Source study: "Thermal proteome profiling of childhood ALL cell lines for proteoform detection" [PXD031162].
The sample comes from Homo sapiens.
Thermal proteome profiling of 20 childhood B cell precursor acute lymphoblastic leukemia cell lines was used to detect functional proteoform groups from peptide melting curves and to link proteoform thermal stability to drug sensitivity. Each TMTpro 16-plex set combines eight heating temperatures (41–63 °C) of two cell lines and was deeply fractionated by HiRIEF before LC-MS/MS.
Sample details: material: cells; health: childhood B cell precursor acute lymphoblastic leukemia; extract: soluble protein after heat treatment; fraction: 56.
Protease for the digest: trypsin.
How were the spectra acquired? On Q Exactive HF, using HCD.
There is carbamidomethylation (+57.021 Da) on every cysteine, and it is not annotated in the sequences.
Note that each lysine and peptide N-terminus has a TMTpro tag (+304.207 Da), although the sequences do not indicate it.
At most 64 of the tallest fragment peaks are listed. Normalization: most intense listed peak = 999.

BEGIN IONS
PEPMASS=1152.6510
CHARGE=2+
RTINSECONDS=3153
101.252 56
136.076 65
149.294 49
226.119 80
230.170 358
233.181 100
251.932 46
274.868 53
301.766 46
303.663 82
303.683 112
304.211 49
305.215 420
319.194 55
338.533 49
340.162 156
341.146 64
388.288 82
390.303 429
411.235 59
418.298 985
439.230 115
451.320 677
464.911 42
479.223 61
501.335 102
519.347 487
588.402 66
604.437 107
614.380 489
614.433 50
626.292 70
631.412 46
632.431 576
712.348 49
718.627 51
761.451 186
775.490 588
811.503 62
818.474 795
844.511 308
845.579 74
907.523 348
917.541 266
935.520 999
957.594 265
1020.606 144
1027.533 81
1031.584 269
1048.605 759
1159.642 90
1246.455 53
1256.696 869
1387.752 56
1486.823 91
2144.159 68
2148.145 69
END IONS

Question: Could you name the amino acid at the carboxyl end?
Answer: K, that is, lysine.

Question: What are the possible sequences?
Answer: ITLE[Methyl]CLPQNVGFYK - probable

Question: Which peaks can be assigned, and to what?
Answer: [(451.32, "y1"), (614.38, "y2"), (761.45, "y3"), (818.47, "y4"), (917.54, "y5"), (1031.58, "y6"), (1159.64, "y7"), (1256.70, "y8"), (418.30, "b1"), (519.35, "b2"), (632.43, "b3"), (775.49, "b4"), (935.52, "b5"), (1048.61, "b6"), (1387.75, "b9"), (1486.82, "b10"), (501.34, "b2-H2O"), (390.30, "a1"), (604.44, "a3"), (907.52, "a5"), (1020.61, "a6"), (226.12, "PQ internal"), (340.16, "PQN internal"), (439.23, "PQNV internal"), (136.08, "Y immonium"), (305.22, "tag ion")]

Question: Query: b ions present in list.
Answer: b1, b2, b3, b4, b5, b6, b9 and b10.

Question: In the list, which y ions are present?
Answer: y1, y2, y3, y4, y5, y6, y7 and y8.

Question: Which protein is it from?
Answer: Glucosamine 6-phosphate N-acetyltransferase (GNPNAT1, Q96EK6), residues 153 to 166.

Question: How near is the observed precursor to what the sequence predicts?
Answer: The computed m/z is 1152.6495; the error is therefore +1.3 ppm.